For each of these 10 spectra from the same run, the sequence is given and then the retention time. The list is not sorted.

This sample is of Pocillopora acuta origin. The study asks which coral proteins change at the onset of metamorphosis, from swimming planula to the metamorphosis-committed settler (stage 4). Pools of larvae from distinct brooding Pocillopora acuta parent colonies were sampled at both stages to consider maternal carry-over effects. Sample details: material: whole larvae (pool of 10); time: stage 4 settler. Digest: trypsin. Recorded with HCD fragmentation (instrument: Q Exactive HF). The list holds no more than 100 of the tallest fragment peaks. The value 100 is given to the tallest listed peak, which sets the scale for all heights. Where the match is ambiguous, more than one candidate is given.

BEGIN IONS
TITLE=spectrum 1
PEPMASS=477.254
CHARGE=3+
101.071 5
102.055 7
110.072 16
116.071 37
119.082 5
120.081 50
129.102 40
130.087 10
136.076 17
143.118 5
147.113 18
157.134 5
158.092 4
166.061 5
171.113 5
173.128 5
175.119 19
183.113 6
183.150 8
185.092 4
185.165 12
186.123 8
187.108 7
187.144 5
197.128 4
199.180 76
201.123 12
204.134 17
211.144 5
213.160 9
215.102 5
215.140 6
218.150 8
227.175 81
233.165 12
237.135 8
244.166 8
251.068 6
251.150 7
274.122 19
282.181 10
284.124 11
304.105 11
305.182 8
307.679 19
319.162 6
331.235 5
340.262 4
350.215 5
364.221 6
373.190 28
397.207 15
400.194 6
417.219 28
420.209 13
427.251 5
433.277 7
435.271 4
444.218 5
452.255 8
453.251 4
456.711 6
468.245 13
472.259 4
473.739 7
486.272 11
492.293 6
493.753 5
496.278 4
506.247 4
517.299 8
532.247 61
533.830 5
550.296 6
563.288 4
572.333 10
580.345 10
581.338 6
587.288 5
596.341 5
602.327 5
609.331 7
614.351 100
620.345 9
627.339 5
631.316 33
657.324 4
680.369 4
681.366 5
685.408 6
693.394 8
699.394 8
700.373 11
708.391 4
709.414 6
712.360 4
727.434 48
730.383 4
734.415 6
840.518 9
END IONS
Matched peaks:
175.119 → y(1)
417.219 → y(3)
532.247 → y(4)
631.316 → y(5)
730.383 → y(6)
274.122 → b(2)
373.190 → b(3)
486.272 → b(4)
700.373 → b(6)
158.092 → y(1)-NH3
400.194 → y(3)-NH3
101.071 → Imm-Q
Best match: LC[Carbamidomethyl]VIVDVVDQNR 99%
Another precursor seems to contribute: VHLVGLDIFTGKK, 3+, precursor 476.28. Ions: y(1) 147.113, b(2) 237.135, b(3) 350.215, y(4) 433.277, y(5) 580.345, b(7) 734.415
RT (min): 34.6

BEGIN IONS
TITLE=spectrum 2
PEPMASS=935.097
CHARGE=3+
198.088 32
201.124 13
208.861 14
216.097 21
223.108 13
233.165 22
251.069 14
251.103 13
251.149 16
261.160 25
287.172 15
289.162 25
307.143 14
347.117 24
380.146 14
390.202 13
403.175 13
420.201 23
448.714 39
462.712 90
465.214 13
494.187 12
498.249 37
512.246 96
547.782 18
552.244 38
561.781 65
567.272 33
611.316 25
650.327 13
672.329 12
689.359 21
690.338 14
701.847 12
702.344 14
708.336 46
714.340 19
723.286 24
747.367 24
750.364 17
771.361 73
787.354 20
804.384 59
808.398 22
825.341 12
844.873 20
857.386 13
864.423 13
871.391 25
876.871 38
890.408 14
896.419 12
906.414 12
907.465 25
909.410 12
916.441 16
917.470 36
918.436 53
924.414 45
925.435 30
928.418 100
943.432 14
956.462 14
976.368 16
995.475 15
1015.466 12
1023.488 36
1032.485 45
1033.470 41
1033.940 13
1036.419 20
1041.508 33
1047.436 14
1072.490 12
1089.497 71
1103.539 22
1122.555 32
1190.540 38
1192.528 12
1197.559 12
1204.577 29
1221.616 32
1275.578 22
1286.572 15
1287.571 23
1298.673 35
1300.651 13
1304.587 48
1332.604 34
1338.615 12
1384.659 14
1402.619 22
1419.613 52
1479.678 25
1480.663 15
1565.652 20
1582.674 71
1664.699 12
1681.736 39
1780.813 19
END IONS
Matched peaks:
289.162 → y(3)
420.201 → y(4)
567.272 → y(5)
714.340 → y(6)
771.361 → y(7)
918.436 → y(8)
1032.485 → y(9)
1089.497 → y(10)
1190.540 → y(11)
1304.587 → y(12)
1419.613 → y(13)
1582.674 → y(14)
1681.736 → y(15)
1780.813 → y(16)
216.097 → b(3)
672.329 → b(7)
787.354 → b(8)
924.414 → b(9)
462.712 → b(9)++
1023.488 → b(10)
512.246 → b(10)++
1122.555 → b(11)
561.781 → b(11)++
1221.616 → b(12)
611.316 → b(12)++
750.364 → b(14)++
943.432 → b(18)++
1286.572 → b(24)++
403.175 → y(4)-NH3
1287.571 → y(12)-NH3
1565.652 → y(14)-NH3
1664.699 → y(15)-NH3
198.088 → b(3)-H2O
906.414 → b(9)-H2O
896.419 → a(9)
494.187 → internal YDNT
Best match: GSAVNKDDHVVVYDNTGNFGFFMGGR 99%
RT (min): 35.6

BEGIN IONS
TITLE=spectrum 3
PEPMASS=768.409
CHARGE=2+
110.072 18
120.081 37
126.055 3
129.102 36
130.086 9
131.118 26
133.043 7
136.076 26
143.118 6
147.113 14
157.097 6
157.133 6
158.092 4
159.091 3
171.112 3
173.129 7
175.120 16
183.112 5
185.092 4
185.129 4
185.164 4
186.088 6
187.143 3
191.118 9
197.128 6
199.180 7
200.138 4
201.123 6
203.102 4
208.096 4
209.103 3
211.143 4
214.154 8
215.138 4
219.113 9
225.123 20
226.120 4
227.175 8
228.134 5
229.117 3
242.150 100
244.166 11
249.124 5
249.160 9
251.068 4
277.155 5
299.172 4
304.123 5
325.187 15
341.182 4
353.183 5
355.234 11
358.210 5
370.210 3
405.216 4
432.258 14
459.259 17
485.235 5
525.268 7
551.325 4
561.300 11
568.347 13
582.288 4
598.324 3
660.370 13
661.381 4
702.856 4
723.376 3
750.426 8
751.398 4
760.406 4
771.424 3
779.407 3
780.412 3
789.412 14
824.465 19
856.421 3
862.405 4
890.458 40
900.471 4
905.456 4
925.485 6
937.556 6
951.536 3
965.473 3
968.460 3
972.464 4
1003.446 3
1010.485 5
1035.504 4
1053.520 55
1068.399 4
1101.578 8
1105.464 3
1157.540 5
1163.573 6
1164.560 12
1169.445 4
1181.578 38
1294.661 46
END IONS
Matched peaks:
175.120 → y(1)
432.258 → y(4)
561.300 → y(5)
660.370 → y(6)
789.412 → y(7)
890.458 → y(8)
1053.520 → y(9)
1181.578 → y(10)
1294.661 → y(11)
242.150 → b(2)
355.234 → b(3)
158.092 → y(1)-NH3
358.210 → y(3)-NH3
1035.504 → y(9)-H2O
1163.573 → y(10)-H2O
1164.560 → y(10)-NH3
582.288 → y(10)-H2O++
702.856 → y(12)-H2O++
225.123 → b(2)-NH3
214.154 → a(2)
173.129 → internal SI-CO
183.112 → internal SI-H2O
201.123 → internal SI
229.117 → internal EV
370.210 → internal QIQ
405.216 → internal IQY
136.076 → Imm-Y
Best match: LQIQYTEVEGSIR 99%
RT (min): 30.8

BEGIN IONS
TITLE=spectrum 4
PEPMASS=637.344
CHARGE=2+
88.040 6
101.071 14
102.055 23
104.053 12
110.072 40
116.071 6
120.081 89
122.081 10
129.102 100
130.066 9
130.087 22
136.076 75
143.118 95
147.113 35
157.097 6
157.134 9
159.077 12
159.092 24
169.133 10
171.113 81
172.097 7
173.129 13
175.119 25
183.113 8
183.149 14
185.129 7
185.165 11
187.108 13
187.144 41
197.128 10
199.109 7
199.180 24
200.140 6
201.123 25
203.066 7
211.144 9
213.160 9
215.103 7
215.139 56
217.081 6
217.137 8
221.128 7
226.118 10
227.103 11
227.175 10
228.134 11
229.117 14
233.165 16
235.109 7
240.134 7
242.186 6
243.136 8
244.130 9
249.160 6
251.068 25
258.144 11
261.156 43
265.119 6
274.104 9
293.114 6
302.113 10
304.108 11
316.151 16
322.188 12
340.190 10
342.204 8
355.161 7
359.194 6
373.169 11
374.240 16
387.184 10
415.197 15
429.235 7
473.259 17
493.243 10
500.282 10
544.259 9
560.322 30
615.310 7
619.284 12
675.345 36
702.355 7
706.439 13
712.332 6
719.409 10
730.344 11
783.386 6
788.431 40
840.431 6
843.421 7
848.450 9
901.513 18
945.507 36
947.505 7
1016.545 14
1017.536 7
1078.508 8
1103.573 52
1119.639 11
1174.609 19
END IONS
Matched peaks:
147.113 → y(1)
261.156 → y(2)
374.240 → y(3)
560.322 → y(4)
675.345 → y(5)
788.431 → y(6)
901.513 → y(7)
1016.545 → y(8)
1103.573 → y(9)
1174.609 → y(10)
171.113 → b(2)
258.144 → b(3)
373.169 → b(4)
129.102 → y(1)-H2O
130.087 → y(1)-NH3
244.130 → y(2)-NH3
240.134 → b(3)-H2O
355.161 → b(4)-H2O
143.118 → a(2)
274.104 → internal ASD
316.151 → internal SDL
342.204 → internal DLL
387.184 → internal ASDL
415.197 → internal LDW
429.235 → internal SDLL
88.040 → Imm-D
159.092 → Imm-W
Best match: VASDLLDWINK 99%
RT (min): 41.8

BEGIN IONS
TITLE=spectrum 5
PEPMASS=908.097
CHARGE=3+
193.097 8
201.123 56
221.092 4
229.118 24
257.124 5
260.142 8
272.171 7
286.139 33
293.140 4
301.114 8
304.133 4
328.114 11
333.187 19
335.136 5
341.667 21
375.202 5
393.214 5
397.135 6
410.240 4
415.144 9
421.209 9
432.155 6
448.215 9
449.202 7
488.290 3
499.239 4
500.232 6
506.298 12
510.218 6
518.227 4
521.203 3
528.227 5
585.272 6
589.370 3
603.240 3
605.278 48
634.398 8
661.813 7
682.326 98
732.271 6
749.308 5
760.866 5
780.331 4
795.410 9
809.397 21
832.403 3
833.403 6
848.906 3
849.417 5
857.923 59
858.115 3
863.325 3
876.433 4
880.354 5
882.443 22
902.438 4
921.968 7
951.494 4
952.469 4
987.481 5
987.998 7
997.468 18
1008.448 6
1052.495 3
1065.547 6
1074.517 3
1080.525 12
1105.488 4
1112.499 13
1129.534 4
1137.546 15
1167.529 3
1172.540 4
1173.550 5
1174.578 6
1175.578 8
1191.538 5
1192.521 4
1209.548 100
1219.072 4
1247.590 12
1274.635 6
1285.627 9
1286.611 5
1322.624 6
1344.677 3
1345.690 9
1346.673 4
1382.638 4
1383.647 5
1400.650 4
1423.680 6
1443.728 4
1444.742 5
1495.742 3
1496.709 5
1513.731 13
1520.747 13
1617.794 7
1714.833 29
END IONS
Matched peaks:
333.187 → y(3)
448.215 → y(4)
585.272 → y(5)
293.140 → y(5)++
682.326 → y(6)
341.667 → y(6)++
795.410 → y(7)
882.443 → y(8)
997.468 → y(9)
499.239 → y(9)++
1112.499 → y(10)
1209.548 → y(11)
605.278 → y(11)++
1322.624 → y(12)
661.813 → y(12)++
1423.680 → y(13)
1520.747 → y(14)
760.866 → y(14)++
1617.794 → y(15)
809.397 → y(15)++
1714.833 → y(16)
857.923 → y(16)++
921.968 → y(17)++
987.481 → y(18)++
1080.525 → y(20)++
1137.546 → y(21)++
1219.072 → y(22)++
1247.590 → y(23)++
229.118 → b(2)
286.139 → b(3)
449.202 → b(4)
749.308 → b(7)
880.354 → b(8)
1008.448 → b(9)
1105.488 → b(10)
1400.650 → b(13)
1513.731 → b(14)
1191.538 → y(11)-H2O
1192.521 → y(11)-NH3
849.417 → y(16)-NH3++
603.240 → b(6)-NH3
863.325 → b(8)-NH3
1382.638 → b(13)-H2O
1496.709 → b(14)-NH3
1129.534 → b(21)-NH3++
201.123 → a(2)
421.209 → a(4)
193.097 → internal GY-CO
221.092 → internal GY
260.142 → internal MK
301.114 → internal NGE
328.114 → internal PDD
335.136 → internal GYN
393.214 → internal PPPT
415.144 → internal PDDS
432.155 → internal NGEM
506.298 → internal PPPTL
528.227 → internal PDDSL
1383.647 → b(13)-H2O isotope
Best match: DIGYNGEMKPPPTLPDDSLPHDASR 99%
RT (min): 29.2

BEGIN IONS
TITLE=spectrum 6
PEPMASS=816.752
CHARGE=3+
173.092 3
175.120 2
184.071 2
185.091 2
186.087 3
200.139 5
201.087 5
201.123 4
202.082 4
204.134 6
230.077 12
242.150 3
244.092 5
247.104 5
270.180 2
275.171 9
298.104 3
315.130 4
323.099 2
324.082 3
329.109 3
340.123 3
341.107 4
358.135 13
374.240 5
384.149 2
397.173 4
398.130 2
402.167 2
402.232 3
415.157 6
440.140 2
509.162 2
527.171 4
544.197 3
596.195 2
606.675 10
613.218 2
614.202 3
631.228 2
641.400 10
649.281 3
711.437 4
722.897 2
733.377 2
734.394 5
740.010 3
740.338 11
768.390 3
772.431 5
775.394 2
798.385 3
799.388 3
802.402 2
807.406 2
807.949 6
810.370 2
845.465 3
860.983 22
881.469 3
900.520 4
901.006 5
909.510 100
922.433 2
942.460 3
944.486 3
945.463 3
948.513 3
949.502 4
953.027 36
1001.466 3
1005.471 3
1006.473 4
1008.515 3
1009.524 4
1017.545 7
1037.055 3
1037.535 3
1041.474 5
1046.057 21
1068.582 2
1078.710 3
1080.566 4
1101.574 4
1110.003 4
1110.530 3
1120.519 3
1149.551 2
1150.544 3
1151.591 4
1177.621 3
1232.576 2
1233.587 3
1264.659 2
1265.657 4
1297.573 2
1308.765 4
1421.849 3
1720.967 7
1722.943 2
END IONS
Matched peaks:
204.134 → y(2)
275.171 → y(3)
374.240 → y(4)
641.400 → y(7)
1308.765 → y(13)
1421.849 → y(14)
1720.967 → y(17)
860.983 → y(17)++
909.510 → y(18)++
953.027 → y(19)++
1017.545 → y(20)++
1046.057 → y(21)++
230.077 → b(2)
358.135 → b(3)
415.157 → b(4)
544.197 → b(5)
631.228 → b(6)
1037.055 → y(21)-H2O++
1037.535 → y(21)-NH3++
1101.574 → y(22)-NH3++
340.123 → b(3)-H2O
341.107 → b(3)-NH3
398.130 → b(4)-NH3
527.171 → b(5)-NH3
613.218 → b(6)-H2O
614.202 → b(6)-NH3
202.082 → a(2)
173.092 → internal EA-CO
185.091 → internal SP
186.087 → internal QG
201.087 → internal EA
244.092 → internal DQ
270.180 → internal GIV
315.130 → internal QGE
397.173 → internal PPSD
Best match: NDQGESPPSDITEARPIPGIVAGK 99%
RT (min): 30.1

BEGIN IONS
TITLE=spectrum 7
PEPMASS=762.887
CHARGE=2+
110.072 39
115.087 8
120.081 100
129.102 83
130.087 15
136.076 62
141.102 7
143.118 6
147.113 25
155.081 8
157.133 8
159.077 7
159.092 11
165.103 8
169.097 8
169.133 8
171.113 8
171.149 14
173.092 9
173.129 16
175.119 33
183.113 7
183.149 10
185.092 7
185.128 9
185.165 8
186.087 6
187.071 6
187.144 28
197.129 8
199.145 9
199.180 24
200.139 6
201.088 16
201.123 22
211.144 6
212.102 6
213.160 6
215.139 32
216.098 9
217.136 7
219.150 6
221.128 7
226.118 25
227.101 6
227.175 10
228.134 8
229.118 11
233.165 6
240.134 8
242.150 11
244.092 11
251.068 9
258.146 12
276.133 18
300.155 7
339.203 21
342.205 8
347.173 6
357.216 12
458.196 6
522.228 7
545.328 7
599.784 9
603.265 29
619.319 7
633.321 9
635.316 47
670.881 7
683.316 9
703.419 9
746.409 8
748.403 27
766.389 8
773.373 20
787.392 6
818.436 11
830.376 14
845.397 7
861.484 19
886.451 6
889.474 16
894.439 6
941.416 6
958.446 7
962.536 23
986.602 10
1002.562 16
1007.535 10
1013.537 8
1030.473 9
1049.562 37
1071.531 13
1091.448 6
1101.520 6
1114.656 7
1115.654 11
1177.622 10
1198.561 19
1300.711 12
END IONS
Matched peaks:
175.119 → y(1)
635.316 → y(5)
748.403 → y(6)
861.484 → y(7)
962.536 → y(8)
1049.562 → y(9)
1177.622 → y(10)
201.088 → b(2)
173.092 → a(2)
347.173 → internal AFQ
120.081 → Imm-F
Best match: EAFQSTILPSFER 99%
RT (min): 37.3

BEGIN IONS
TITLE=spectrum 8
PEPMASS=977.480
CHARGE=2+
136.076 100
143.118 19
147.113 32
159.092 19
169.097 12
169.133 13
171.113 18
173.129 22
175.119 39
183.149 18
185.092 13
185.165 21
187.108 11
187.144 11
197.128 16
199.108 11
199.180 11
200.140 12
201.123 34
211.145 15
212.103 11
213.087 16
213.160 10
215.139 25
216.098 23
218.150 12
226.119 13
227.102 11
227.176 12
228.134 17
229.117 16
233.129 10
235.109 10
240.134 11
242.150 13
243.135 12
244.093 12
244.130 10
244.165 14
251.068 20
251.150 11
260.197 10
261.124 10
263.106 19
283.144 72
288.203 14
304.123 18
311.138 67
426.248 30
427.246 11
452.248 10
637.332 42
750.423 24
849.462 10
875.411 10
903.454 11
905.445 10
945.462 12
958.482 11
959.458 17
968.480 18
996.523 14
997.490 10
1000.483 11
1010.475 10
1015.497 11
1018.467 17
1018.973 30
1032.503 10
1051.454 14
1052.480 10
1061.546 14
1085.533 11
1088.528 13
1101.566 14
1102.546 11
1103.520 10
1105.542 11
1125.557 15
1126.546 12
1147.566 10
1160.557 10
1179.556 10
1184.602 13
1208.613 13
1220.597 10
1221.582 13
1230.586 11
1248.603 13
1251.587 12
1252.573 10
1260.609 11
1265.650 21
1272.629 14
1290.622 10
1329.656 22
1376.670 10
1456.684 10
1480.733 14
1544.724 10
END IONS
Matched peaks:
147.113 → y(1)
218.150 → y(2)
452.248 → y(4)
637.332 → y(6)
750.423 → y(7)
996.523 → y(9)
1125.557 → y(10)
1272.629 → y(11)
1329.656 → y(12)
1544.724 → y(14)
311.138 → b(2)
200.140 → y(2)-H2O
201.123 → y(2)-NH3
1265.650 → y(12)-CH4SO
283.144 → a(2)
968.480 → prec-H2O++
136.076 → Imm-Y
Best match: YFVSQGFEM[Oxidation]VIGQSFAK 90%
RT (min): 42.8

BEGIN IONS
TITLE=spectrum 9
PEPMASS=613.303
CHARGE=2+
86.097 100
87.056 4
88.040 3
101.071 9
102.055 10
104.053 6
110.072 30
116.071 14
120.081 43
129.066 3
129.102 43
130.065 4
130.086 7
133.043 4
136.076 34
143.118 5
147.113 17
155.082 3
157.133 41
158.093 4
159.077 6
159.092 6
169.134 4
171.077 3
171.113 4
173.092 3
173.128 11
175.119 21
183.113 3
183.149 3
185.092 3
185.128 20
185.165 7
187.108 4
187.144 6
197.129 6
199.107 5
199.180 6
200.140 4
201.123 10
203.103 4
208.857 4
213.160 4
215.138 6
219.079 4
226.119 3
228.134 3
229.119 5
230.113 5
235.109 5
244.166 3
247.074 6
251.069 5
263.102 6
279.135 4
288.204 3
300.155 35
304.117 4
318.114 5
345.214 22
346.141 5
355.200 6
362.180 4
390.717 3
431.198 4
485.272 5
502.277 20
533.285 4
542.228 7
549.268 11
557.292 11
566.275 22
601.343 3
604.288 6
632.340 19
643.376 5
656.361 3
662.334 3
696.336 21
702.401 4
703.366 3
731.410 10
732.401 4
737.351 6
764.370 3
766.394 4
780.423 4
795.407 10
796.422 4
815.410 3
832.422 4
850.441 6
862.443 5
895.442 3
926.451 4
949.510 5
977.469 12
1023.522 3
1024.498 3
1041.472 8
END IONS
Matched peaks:
147.113 → y(1)
345.214 → y(3)
549.268 → y(5)
696.336 → y(6)
795.407 → y(7)
926.451 → y(8)
1041.472 → y(9)
185.128 → b(2)
300.155 → b(3)
431.198 → b(4)
129.102 → y(1)-H2O
130.086 → y(1)-NH3
485.272 → y(5)-CH4SO
632.340 → y(6)-CH4SO
731.410 → y(7)-CH4SO
862.443 → y(8)-CH4SO
977.469 → y(9)-CH4SO
157.133 → a(2)
346.141 → internal DMV
86.097 → Imm-L/I
88.040 → Imm-D
104.053 → Imm-M
120.081 → Imm-F
Best match: ALDMVFGM[Oxidation]PTK 99%
RT (min): 32.1

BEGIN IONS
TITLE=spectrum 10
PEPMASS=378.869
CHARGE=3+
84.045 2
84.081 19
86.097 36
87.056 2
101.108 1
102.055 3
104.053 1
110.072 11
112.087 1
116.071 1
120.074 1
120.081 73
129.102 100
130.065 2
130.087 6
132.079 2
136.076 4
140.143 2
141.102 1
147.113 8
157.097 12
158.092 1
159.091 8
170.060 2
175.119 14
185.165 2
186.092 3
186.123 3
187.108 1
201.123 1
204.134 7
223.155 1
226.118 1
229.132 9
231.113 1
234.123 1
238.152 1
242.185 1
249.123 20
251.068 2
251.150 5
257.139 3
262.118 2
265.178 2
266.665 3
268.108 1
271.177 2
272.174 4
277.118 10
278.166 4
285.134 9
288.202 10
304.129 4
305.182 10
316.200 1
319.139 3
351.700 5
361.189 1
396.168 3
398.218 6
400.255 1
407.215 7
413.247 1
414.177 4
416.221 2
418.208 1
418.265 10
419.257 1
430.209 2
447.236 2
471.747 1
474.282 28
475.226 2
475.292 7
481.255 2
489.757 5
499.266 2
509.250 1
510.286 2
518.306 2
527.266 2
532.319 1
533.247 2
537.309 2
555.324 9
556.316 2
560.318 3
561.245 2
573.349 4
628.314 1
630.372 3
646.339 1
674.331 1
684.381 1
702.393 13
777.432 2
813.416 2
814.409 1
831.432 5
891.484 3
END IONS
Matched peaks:
147.113 → y(1)
204.134 → y(2)
305.182 → y(3)
418.265 → y(4)
555.324 → y(5)
278.166 → y(5)++
702.393 → y(6)
351.700 → y(6)++
831.432 → y(7)
416.221 → y(7)++
489.757 → y(8)++
157.097 → b(2)
130.087 → y(1)-NH3
186.123 → y(2)-H2O
187.108 → y(2)-NH3
400.255 → y(4)-H2O
201.123 → y(4)-NH3++
537.309 → y(5)-H2O
684.381 → y(6)-H2O
813.416 → y(7)-H2O
814.409 → y(7)-NH3
407.215 → y(7)-H2O++
129.102 → a(2)
223.155 → internal HL-CO
249.123 → internal FE-CO
251.150 → internal HL
257.139 → internal FH-CO
277.118 → internal FE
285.134 → internal FH
396.168 → internal EFH-H2O
398.218 → internal FHL
414.177 → internal EFH
499.266 → internal FHLT
561.245 → internal FEFH
84.045 → Imm-E-H2O
84.081 → Imm-K-NH3
86.097 → Imm-L/I
101.108 → Imm-K
102.055 → Imm-E
110.072 → Imm-H
120.081 → Imm-F
Best match: GVFEFHLTGK 99%
Another precursor seems to contribute: IKNFGVWLR, 3+, precursor 378.23. Ions: y(1) 175.119, b(2) 242.185, y(2) 288.202, y(3) 474.282, b(5) 560.318, y(4) 573.349, y(5) 630.372, y(7) 891.484
RT (min): 31.9